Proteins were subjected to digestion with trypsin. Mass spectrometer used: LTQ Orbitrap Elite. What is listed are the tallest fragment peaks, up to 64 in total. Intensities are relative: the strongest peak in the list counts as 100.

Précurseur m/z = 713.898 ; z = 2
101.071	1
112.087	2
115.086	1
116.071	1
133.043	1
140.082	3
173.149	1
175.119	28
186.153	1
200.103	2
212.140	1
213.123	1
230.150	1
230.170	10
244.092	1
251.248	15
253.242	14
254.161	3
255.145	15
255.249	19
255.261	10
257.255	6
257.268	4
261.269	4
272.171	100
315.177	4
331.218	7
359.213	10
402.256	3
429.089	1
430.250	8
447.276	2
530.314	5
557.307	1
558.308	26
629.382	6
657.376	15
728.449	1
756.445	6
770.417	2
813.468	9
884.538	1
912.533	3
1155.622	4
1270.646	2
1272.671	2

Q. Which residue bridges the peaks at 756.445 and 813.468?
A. With a residue mass of 57.021, glycine (G) matches the gap of 57.023.

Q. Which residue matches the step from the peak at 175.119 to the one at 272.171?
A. Observed 97.052, residue mass 97.053, matched to proline (P).

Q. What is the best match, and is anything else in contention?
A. (tmt)-EAQVVGVQDPR
ID confidence: 99%

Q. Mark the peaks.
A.
| m/z | ion |
|---|---|
| 175.119 | y1 +R |
| 272.171 | y2 +P |
| 770.417 | y7 |
| 359.213 | b1 +(tmt)-E |
| 430.250 | b2 +A |
| 558.308 | b3 +Q |
| 657.376 | b4 +V |
| 756.445 | b5 +V |
| 813.468 | b6 +G |
| 912.533 | b7 +V |
| 1155.622 | b9 +QD |
| 254.161 | y2-H2O |
| 255.145 | y2-NH3 |
| 331.218 | a1 |
| 402.256 | a2 |
| 530.314 | a3 |
| 629.382 | a4 |
| 728.449 | a5 |
| 884.538 | a7 |
| 200.103 | internal AQ |
| 244.092 | internal QD |
| 101.071 | Q immonium |
| 112.087 | R-NH3 immonium |
| 230.170 | tag ion |

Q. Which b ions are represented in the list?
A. b1, b2, b3, b4, b5, b6, b7 and b9.

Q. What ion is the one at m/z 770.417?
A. Peak at m/z 770.417, assigned y7: the last 7 residues (VGVQDPR), charge 1+.

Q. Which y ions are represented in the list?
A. y1, y2 and y7.

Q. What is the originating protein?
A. Medium-chain acyl-CoA ligase ACSF2, mitochondrial (A0A3Q2E2I4), residues 532 to 542.